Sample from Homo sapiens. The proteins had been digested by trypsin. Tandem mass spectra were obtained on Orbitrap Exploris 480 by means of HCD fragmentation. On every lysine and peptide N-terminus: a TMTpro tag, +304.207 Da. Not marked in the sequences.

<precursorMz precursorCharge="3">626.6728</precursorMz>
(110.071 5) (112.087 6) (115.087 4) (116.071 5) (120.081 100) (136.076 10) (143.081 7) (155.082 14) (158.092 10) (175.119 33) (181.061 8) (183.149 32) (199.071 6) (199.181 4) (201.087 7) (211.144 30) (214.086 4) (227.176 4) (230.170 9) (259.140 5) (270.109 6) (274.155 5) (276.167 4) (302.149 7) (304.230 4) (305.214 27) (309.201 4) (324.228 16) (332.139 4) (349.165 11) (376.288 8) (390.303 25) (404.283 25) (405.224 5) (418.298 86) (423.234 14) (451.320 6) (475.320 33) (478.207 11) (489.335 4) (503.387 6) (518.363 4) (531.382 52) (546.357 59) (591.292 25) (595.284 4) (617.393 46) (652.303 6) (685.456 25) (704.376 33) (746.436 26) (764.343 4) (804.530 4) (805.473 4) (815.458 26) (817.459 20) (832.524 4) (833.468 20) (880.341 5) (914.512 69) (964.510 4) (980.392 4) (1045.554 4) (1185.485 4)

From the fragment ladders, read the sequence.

The neutral mass is 1876.997 Da for the 3+ precursor at m/z 626.6728.

y series, reading in from the C-terminus, initial value water plus a proton (19.018):
y1 175.119: +156.101 = R
y3 349.165: +174.046 = a gap (could be A + C, or S + S, in either order)
y4 478.207: +129.042 = E
y5 591.292: +113.085 = L/I
y6 704.376: +113.084 = L/I
y7 817.459: +113.083 = L/I
y8 914.512: +97.053 = P
y9 1045.554: +131.042 = M
The gap from the last y ion to the whole peptide (MH+) is 832.45, which corresponds to a stretch that the mass alone does not identify

b ladder as read from the N-terminus, with a proton (1.007) as the base:
b1 404.283: +403.276 = V with the terminal +304.21
b2 475.320: +71.037 = A
b3 546.357: +71.037 = A
b4 617.393: +71.036 = A
b5 746.436: +129.043 = E
b6 833.468: +87.032 = S
b7 964.510: +131.042 = M

Together the steps give VAAAESMPLLLE<gap 174.046>R, with each open stretch written as its mass. L = Leu or Ile.

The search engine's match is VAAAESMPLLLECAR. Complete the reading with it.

Gap 174.046 -> CA (174.046)
The peptide's calculated mass is 1877.008 Da.

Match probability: 99%
Identified fragments:
ion	m/z
y1+ +R	175.119
y3+ +CA	349.165
y4+ +E	478.207
y5+ +L	591.292
y6+ +L	704.376
y7+ +L	817.459
y8+ +P	914.512
y9+ +M	1045.554
b1+ +V	404.283
b2+ +A	475.320
b3+ +A	546.357
b4+ +A	617.393
b5+ +E	746.436
b6+ +S	833.468
b7+ +M	964.510
y1-NH3+	158.092
y3-NH3+	332.139
b6-H2O+	815.458
a1+	376.288
a3+	518.363
a6+	805.473
internal AA-CO	115.087
internal AA	143.081
internal PL-CO	183.149
internal LL-CO	199.181
internal AE	201.087
internal PL	211.144
internal LL	227.176
internal PLL	324.228
Imm-R-NH3	112.087
intact tag	305.214